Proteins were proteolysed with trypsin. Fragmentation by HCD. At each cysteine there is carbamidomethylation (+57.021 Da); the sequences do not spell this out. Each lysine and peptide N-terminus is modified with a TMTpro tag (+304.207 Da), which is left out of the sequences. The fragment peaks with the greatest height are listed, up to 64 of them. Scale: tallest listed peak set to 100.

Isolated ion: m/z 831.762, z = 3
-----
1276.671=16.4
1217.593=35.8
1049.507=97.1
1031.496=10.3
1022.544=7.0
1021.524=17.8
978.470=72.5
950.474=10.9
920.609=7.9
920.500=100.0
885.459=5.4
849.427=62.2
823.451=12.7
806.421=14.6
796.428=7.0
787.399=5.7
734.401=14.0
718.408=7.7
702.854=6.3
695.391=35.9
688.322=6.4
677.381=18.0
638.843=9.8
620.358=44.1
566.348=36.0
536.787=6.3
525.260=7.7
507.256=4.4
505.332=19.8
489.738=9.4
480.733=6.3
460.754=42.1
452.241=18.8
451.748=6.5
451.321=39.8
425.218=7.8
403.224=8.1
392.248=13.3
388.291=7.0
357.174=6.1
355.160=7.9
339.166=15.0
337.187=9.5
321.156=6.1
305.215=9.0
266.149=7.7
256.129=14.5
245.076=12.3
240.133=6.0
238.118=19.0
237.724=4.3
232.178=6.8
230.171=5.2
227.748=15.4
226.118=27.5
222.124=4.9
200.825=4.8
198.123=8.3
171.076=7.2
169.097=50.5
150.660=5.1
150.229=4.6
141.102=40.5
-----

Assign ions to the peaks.
451.32: y1 +K, 566.35: y2 +D, 695.39: y3 +E, 823.45: y4 +Q, 920.50: y5 +P, 460.75: y5^2, 1276.67: y9, 638.84: y9^2, 392.25: b1 +S, 505.33: b2 +L, 620.36: b3 +N[Deamidated], 677.38: b4 +G, 734.40: b5 +G, 849.43: b6 +D, 978.47: b7 +E, 1049.51: b8 +A, 1217.59: b10 +PA, 806.42: y4-NH3, 403.22: y4-H2O^2, 451.75: y5-H2O^2, 452.24: y5-NH3^2, 1031.50: b8-H2O, 950.47: a7, 141.10: internal AP-CO, 169.10: internal AP, 198.12: internal PQ-CO, 226.12: internal PQ, 238.12: internal PAS-H2O, 240.13: internal APA, 245.08: internal DE, 256.13: internal PAS, 266.15: internal PAP, 337.19: internal APAP, 355.16: internal PQE, 305.22: tag ion

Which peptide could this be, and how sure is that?
SLN[Deamidated]GGDEAPAPASTPQEDK (firm, 99%)